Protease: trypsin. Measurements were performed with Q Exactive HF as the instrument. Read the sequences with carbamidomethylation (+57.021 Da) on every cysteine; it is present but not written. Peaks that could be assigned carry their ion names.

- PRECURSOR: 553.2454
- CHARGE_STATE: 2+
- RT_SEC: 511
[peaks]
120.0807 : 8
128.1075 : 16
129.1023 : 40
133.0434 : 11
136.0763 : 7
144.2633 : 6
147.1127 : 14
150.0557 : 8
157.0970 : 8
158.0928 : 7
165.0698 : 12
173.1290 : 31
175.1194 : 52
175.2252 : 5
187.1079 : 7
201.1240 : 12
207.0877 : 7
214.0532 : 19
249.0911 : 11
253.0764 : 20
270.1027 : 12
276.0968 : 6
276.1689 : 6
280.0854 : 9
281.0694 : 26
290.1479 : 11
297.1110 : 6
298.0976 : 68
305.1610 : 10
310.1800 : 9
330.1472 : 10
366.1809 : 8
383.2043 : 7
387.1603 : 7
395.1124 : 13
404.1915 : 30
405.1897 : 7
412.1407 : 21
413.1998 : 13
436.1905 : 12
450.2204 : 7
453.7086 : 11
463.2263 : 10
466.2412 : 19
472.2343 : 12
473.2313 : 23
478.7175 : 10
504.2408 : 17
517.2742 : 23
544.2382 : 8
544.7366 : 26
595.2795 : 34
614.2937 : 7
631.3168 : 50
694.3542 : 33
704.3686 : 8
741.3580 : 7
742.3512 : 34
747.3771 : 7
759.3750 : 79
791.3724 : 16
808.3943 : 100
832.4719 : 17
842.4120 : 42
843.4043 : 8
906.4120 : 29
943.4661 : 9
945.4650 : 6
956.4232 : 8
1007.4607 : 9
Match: unidentified